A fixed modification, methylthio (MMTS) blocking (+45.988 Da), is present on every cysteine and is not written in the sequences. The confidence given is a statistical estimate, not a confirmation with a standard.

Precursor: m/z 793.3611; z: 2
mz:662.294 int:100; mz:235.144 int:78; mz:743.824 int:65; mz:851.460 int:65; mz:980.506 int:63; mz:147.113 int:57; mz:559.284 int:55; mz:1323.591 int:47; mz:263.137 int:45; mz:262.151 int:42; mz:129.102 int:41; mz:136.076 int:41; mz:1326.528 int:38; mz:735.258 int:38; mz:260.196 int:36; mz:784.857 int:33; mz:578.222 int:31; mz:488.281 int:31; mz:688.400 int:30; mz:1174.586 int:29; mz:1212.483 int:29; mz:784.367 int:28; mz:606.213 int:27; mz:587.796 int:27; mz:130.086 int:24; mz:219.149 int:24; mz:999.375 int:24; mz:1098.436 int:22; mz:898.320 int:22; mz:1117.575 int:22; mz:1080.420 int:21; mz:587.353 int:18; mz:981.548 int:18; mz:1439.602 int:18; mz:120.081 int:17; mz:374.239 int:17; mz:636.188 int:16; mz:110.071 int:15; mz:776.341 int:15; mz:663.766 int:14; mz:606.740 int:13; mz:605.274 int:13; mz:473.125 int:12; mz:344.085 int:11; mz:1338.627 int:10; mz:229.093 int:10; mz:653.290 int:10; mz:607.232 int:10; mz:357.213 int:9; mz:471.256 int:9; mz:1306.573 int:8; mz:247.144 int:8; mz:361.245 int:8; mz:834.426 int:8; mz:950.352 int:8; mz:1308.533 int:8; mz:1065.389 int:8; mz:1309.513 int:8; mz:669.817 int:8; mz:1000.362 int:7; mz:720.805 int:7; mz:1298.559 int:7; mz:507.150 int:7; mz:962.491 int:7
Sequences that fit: {"VYCGHEYTVNNLK": "high, 99%"}
Monoisotopic mass: 1584.7065 Da
Mass error: +0.7 ppm
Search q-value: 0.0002
From protein: Hydroxyacylglutathione hydrolase, mitochondrial (Hagh, A6HCX7)
Neutral mass: 1584.708 Da
Order taken from the database: none
Fragment assignments:
mz:662.294 int:100 <y11^2>; mz:235.144 int:78 <a2>; mz:743.824 int:65 <y12^2>; mz:851.460 int:65 <y7>; mz:980.506 int:63 <y8>; mz:147.113 int:57 <y1>; mz:559.284 int:55 <y9^2>; mz:1323.591 int:47 <y11>; mz:263.137 int:45 <b2>; mz:262.151 int:42 <n/a>; mz:129.102 int:41 <y1-18>; mz:136.076 int:41 <immonium Y>; mz:1326.528 int:38 <b11>; mz:735.258 int:38 <b6>; mz:260.196 int:36 <y2>; mz:784.857 int:33 <parent-17^2>; mz:578.222 int:31 <a5>; mz:488.281 int:31 <y4>; mz:688.400 int:30 <y6>; mz:1174.586 int:29 <y10>; mz:1212.483 int:29 <b10>; mz:784.367 int:28 <n/a>; mz:606.213 int:27 <b5>; mz:587.796 int:27 <y10^2>; mz:130.086 int:24 <y1-17>; mz:219.149 int:24 <n/a>; mz:999.375 int:24 <b8>; mz:1098.436 int:22 <b9>; mz:898.320 int:22 <b7>; mz:1117.575 int:22 <y9>; mz:1080.420 int:21 <b9-18>; mz:587.353 int:18 <y5>; mz:981.548 int:18 <n/a>; mz:1439.602 int:18 <b12>; mz:120.081 int:17 <n/a>; mz:374.239 int:17 <y3>; mz:636.188 int:16 <n/a>; mz:110.071 int:15 <immonium H>; mz:776.341 int:15 <n/a>; mz:663.766 int:14 <b11^2>; mz:606.740 int:13 <b10^2>; mz:605.274 int:13 <n/a>; mz:473.125 int:12 <internal CGHE>; mz:344.085 int:11 <internal CGH>; mz:1338.627 int:10 <n/a>; mz:229.093 int:10 <internal NN>; mz:653.290 int:10 <y11-18^2>; mz:607.232 int:10 <n/a>; mz:357.213 int:9 <y3-17>; mz:471.256 int:9 <y4-17>; mz:1306.573 int:8 <n/a>; mz:247.144 int:8 <n/a>; mz:361.245 int:8 <n/a>; mz:834.426 int:8 <y7-17>; mz:950.352 int:8 <n/a>; mz:1308.533 int:8 <n/a>; mz:1065.389 int:8 <n/a>; mz:1309.513 int:8 <b11-17>; mz:669.817 int:8 <n/a>; mz:1000.362 int:7 <n/a>; mz:720.805 int:7 <n/a>; mz:1298.559 int:7 <n/a>; mz:507.150 int:7 <internal YCGH>; mz:962.491 int:7 <y8-18>

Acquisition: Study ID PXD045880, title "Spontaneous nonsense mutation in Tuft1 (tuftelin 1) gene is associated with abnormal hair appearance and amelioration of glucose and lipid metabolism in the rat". The specimen is from Rattus norvegicus. The sample: strain: BXH6 recombinant inbred; material: liver; genotype: Tuft1 nonsense mutant. Proteins were subjected to digestion with trypsin. MS/MS on Orbitrap Exploris 480, fragmentation by HCD.